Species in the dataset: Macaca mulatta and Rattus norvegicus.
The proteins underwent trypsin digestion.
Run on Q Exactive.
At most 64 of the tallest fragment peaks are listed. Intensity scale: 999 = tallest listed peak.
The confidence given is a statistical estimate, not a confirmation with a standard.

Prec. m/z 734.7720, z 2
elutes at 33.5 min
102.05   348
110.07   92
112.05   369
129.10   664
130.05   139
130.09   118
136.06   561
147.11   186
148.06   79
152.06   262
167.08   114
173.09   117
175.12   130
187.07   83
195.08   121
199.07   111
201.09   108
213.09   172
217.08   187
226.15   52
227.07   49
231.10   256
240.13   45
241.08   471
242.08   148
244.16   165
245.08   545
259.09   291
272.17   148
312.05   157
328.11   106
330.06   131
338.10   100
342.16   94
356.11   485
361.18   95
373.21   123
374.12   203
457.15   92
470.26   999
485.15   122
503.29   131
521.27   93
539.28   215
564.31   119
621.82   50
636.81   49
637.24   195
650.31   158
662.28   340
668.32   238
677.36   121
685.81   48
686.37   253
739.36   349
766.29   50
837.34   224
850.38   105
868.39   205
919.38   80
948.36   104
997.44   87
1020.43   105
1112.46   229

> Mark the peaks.
a1 (102.05) | y1-H2O (129.10) | y1-NH3 (130.09) | y1 (147.11) | int(EA-CO) (173.09) | int(EA) (201.09) | int(ED-CO) (217.08) | int(ED-H2O) (227.07) | a2 (231.10) | b2-H2O (241.08) | int(ED) (245.08) | b2 (259.09) | b3-H2O (356.11) | y3 (373.21) | b3 (374.12) | y4 (470.26) | b4-H2O (485.15) | y5-H3PO4 (539.28) | y6-H3PO4 (668.32) | y7-H3PO4 (739.36) | y6 (766.29) | y7 (837.34) | y8-H3PO4 (868.39) | y8-H2O (948.36) | y9-H3PO4 (997.44) | y10-H3PO4 (1112.46)

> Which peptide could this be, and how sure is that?
1. EEDEEAES[+79.9663]PPEK: secure, 98%

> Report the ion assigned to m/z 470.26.
m/z 470.26, ion y4, the last 4 residues (PPEK), charge 1+.